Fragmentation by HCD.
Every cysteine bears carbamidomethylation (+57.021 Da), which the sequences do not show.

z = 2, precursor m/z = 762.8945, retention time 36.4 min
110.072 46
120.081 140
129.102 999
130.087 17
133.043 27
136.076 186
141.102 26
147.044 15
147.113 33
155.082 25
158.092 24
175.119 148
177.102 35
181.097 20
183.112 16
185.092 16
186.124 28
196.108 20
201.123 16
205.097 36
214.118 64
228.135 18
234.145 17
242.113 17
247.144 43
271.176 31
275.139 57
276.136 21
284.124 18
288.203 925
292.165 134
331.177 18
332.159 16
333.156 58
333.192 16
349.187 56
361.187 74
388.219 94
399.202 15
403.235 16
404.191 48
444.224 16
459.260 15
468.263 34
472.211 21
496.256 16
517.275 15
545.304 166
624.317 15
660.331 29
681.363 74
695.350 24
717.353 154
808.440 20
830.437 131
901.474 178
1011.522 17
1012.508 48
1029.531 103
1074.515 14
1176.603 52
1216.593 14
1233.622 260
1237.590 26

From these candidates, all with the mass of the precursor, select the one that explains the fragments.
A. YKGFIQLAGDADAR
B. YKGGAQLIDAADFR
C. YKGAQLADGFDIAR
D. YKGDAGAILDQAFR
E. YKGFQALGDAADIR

E = YKGFQALGDAADIR.

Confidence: 99%
Interpreted peaks:
120.08 → imm. F
136.08 → imm. Y
158.09 → y1-NH3+
175.12 → y1+
177.10 → int. GF-CO
186.12 → int. KG
205.10 → int. GF
271.18 → y2-NH3+
275.14 → b2-NH3+
276.14 → int. FQ
288.20 → y2+
292.17 → b2+
331.18 → b3-H2O+
332.16 → b3-NH3+
333.16 → int. GFQ
333.19 → int. KGF
349.19 → b3+
403.24 → y3+
404.19 → int. GFQA
468.26 → a4+
496.26 → b4+
545.30 → y5+
624.32 → b5+
660.33 → y6+
681.36 → y13++
695.35 → b6+
717.35 → y7+
808.44 → b7+
830.44 → y8+
901.47 → y9+
1011.52 → y10-H2O+
1012.51 → y10-NH3+
1029.53 → y10+
1176.60 → y11+
1216.59 → y12-NH3+
1233.62 → y12+
1237.59 → b12+